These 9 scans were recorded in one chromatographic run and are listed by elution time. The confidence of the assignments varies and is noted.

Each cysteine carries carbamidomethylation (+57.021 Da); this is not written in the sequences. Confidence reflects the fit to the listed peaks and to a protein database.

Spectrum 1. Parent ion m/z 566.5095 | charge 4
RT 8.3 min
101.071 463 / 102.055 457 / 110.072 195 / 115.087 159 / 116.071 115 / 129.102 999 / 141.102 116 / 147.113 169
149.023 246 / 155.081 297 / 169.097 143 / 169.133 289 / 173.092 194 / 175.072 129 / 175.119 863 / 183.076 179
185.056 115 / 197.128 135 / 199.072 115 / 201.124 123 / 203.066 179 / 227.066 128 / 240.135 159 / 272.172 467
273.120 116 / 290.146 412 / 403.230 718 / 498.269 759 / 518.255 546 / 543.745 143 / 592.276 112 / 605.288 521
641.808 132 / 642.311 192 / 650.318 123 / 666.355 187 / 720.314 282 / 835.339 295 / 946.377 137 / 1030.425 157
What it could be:
  EADM[+15.9949]QQKKEPVQDDSDLDR (good, 90%)
Matched intensity: 59% | Backbone bonds with an ion: 7 of 18
Identified fragments: 175.12 y1, 403.23 y3, 518.26 y4, 605.29 y5, 101.07 imm Q, 102.06 a1, 290.15 y2, 835.34 y7, 169.13 internal PV-CO, 720.31 y6, 173.09 a2, 642.31 b11-H2O(2+) isotope, 203.07 internal DS, 183.08 b2-H2O, 543.75 b9-H2O(2+), 946.38 y8-NH3, 197.13 internal PV, 641.81 b11-H2O(2+), 175.07 internal DS-CO, 273.12 y2-NH3, 185.06 internal DS-H2O, 592.28 b10-H2O(2+)

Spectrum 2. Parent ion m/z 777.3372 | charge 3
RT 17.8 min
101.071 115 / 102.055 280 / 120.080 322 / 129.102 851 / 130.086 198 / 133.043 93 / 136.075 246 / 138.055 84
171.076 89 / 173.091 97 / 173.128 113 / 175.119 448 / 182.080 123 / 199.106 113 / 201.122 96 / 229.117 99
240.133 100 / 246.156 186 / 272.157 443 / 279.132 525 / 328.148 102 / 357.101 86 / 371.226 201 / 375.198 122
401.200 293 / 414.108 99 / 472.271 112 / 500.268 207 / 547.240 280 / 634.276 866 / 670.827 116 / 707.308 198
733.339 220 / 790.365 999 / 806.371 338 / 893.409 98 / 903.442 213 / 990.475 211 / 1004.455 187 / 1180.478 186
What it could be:
  ARYDSGGVSN[+0.9840]GDCSLGVSGDEAR (firm, 99%)
Matched intensity: 53% | Backbone bonds with an ion: 13 of 22
Identified fragments: 790.37 y8, 634.28 y6, 175.12 y1, 806.37 b8, 102.06 imm E, 547.24 y5, 136.08 imm Y, 733.34 y7, 903.44 y9, 990.48 y10, 707.31 b7, 1180.48 b12, 246.16 y2, 375.20 y3, 173.13 internal SL-CO, 893.41 b9, 201.12 internal SL, 133.04 imm C(cam)

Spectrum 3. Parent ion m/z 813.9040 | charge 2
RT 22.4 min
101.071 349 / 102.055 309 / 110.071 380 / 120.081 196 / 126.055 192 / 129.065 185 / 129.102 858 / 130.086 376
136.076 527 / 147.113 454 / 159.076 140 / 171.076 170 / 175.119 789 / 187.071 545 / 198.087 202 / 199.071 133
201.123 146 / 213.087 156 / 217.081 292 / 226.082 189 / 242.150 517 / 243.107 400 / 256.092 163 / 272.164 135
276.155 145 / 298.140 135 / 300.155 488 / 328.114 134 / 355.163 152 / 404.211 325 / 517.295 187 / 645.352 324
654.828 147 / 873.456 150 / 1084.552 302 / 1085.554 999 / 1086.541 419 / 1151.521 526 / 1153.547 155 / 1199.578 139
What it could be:
  DAIQNPN[+0.9840]DIQLQEK (fair, 80%)
  DAIQN[+0.9840]PNDIQLQEK (speculative, 15%)
Identified fragments for the first candidate: 1085.55 y9, 129.10 y1-H2O, 187.07 b2, 300.16 b3, 147.11 y1, 130.09 y1-NH3, 101.07 imm Q, 404.21 y3, 645.35 y5, 102.06 imm E, 517.30 y4, 873.46 y7, 276.16 y2, 159.08 a2, 1199.58 y10, 272.16 a3, 328.11 internal PN[+0.9840]D

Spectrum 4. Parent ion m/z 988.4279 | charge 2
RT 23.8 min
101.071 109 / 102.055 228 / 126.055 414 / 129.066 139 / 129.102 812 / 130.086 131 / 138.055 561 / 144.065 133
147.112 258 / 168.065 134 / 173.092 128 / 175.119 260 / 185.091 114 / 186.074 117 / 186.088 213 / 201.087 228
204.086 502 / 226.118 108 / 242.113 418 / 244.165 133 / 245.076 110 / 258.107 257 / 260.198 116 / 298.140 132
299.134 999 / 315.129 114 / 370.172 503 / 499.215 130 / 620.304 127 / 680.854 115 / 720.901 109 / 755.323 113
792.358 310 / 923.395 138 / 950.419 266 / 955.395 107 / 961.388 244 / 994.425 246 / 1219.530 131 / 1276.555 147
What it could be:
  [+42.0106]-AAGGAEGGSGPGAAMGDCAEIK (firm, 99%)
Matched intensity: 58% | Backbone bonds with an ion: 13 of 21
Identified fragments: 299.13 b4, 129.10 y1-H2O, 370.17 b5, 242.11 b3, 792.36 y7, 147.11 y1, 258.11 internal GAE, 994.43 y9, 102.06 imm E, 186.09 internal AGG, 1276.56 y13, 923.40 y8, 1219.53 y12, 130.09 y1-NH3, 499.22 b6, 620.30 y5, 260.20 y2, 315.13 internal GGAE, 185.09 b2, 226.12 internal PGA

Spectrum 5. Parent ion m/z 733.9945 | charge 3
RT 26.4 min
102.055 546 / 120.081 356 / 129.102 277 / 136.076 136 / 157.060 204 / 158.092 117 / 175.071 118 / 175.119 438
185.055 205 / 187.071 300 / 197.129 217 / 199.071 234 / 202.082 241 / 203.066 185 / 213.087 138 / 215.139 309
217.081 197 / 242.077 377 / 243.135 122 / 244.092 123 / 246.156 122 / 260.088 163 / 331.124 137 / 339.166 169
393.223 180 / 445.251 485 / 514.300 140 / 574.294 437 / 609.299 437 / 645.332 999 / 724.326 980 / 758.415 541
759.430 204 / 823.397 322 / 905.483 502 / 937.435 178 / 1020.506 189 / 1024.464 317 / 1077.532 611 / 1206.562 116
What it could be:
  ELNSEVGSETESNVDSEFAR picked at isotope +1 (good, 90%)
Matched intensity: 39% | Backbone bonds with an ion: 9 of 19
Identified fragments: 724.33 y6, 102.06 a1, 175.12 y1, 609.30 y5, 120.08 imm F, 823.40 y7, 1024.46 y9, 215.14 a2, 393.22 y3, 937.44 y8, 339.17 b3-H2O, 331.12 internal NSE, 246.16 y2, 243.14 b2, 158.09 y1-NH3

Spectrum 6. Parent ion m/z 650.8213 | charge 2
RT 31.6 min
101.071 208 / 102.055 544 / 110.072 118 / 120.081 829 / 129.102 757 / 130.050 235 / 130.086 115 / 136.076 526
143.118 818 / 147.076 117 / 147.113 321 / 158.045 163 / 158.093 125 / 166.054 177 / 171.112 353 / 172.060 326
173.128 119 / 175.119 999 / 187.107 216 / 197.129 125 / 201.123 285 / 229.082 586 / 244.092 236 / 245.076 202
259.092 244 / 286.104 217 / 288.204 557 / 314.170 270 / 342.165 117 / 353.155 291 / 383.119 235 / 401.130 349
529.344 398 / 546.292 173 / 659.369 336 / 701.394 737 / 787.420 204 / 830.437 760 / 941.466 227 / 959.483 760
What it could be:
  [+42.0106]-EGLEEGDQILR (firm, 99%)
Matched intensity: 57% | Backbone bonds with an ion: 8 of 10
Identified fragments: 175.12 y1, 143.12 internal GL-CO, 830.44 y7, 959.48 y8, 701.39 y6, 229.08 b2, 288.20 y2, 102.06 imm E, 529.34 y4, 171.11 internal GL, 172.06 b1, 314.17 a3, 259.09 internal EE, 244.09 internal DQ, 941.47 y8-H2O, 101.07 imm Q, 158.09 y1-NH3, 342.17 b3

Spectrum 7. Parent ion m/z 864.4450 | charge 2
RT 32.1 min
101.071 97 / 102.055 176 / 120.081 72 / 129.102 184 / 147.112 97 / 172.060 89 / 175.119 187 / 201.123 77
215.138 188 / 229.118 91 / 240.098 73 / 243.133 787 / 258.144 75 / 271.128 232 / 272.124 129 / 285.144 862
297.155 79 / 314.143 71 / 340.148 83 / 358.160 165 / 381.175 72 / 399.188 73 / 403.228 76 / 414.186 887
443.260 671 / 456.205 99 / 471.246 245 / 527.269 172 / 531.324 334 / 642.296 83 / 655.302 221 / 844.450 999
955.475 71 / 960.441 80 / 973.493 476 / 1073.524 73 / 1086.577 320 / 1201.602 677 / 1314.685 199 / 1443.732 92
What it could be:
  [+42.0106]-EIEIDIEPTDKVER (good, 90%)
Matched intensity: 75% | Backbone bonds with an ion: 10 of 13
Identified fragments: 844.45 y7, 414.19 b3, 285.14 b2, 243.13 internal IE, 1201.60 y10, 973.49 y8, 531.32 y4, 1086.58 y9, 471.25 internal IEID, 1314.69 y11, 215.14 internal IE-CO, 175.12 y1, 102.06 imm E, 527.27 b4, 358.16 internal EID, 1443.73 y12, 229.12 internal ID, 172.06 b1, 642.30 b5, 340.15 internal EID-H2O, 201.12 internal ID-CO, 403.23 y3, 955.48 y8-H2O

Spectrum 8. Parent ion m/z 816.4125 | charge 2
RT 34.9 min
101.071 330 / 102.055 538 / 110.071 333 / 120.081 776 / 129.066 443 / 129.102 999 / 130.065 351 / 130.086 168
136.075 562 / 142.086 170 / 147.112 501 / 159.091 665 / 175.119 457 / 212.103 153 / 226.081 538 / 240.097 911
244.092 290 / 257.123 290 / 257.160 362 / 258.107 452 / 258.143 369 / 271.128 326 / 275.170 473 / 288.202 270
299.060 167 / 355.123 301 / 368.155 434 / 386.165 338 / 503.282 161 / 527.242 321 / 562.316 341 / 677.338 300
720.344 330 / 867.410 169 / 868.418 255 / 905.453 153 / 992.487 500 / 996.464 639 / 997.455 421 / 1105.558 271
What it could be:
  [+42.0106]-VEQQLSDLDTSVQK (firm, 99%)
Matched intensity: 44% | Backbone bonds with an ion: 9 of 13
Identified fragments: 129.10 y1-H2O, 102.06 imm E, 147.11 y1, 992.49 y9, 275.17 y2, 368.16 internal EQQ-H2O, 258.14 y2-NH3, 257.16 y2-H2O, 562.32 y5, 386.17 internal EQQ, 101.07 imm Q, 271.13 b2, 527.24 b4, 677.34 y6, 1105.56 y10, 142.09 b1, 130.09 y1-NH3, 905.45 y8

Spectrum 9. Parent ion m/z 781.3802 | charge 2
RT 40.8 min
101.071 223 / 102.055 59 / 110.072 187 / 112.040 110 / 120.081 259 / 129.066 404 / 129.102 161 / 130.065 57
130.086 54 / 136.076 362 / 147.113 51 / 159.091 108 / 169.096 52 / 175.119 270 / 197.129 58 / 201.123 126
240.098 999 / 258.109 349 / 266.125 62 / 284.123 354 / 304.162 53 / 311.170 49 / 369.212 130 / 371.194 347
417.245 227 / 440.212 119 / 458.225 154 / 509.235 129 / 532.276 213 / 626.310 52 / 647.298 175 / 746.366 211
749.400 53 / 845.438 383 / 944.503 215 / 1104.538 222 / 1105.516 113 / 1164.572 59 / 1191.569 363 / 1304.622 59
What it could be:
  [+42.0106]-SQLSCVVVDDIER (firm, 99%)
Matched intensity: 62% | Backbone bonds with an ion: 11 of 12
Identified fragments: 240.10 b2-H2O, 845.44 y7, 1191.57 y10, 258.11 b2, 371.19 b3, 175.12 y1, 417.25 y3, 101.07 imm Q, 1104.54 y9, 944.50 y8, 532.28 y4, 746.37 y6, 647.30 y5, 458.23 b4, 201.12 internal LS, 440.21 b4-H2O, 102.06 a1, 304.16 y2

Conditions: Organism of origin: Homo sapiens. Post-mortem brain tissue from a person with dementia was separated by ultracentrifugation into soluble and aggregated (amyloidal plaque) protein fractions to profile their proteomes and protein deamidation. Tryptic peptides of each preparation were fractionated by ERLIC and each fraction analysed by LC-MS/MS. Experimental condition: run type: fraction series; material: post-mortem brain tissue; clinical group: dementia; fraction: ERLIC fraction 17. The proteins underwent trypsin digestion. Fragmentation | HCD.